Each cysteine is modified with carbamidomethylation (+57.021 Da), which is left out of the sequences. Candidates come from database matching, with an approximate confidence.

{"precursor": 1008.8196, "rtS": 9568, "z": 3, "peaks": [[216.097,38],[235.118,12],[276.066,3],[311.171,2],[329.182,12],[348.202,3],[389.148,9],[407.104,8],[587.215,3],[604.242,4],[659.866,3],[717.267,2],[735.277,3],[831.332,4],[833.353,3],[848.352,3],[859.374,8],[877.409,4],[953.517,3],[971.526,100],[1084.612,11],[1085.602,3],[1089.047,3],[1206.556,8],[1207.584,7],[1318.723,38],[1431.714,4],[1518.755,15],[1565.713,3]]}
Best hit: TNLCDMITDLGDDELPHIPSGIINQSR
Conf.: 0.90
Share of listed intensity explained: 82%; Backbone bonds with an ion: 8 of 26; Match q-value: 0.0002; Source protein: Striatin-3 (Strn3, Q9ERG2); Measured neutral mass: 3023.437 Da; Order not fixed by the main ion series: T1-N2, C4-D5, T8-L15, P16-H17, P19-R27
What each peak is: 216.097 is b2; 235.118 is PH internal; 276.066 is CD internal; 311.171 is b3-18; 329.182 is b3; 348.202 is LPH internal; 389.148 is LCD internal; 407.104 is CDM internal; 587.215 is b5-17; 604.242 is b5; 659.866 is y12^2; 717.267 is b6-18; 735.277 is b6; 831.332 is b7-17; 953.517 is y9-18; 971.526 is y9; 1084.612 is y10; 1089.047 is y20^2; 1318.723 is y12

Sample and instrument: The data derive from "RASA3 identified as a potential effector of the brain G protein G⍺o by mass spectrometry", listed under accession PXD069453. The sample derives from Mus musculus. Recorded for this sample: material: whole brain lysate immunoprecipitate; treatment: control IgG IP; extract: gel plug in-gel tryptic digest. Digestion of the proteins employed trypsin. Data acquired on Q Exactive Plus.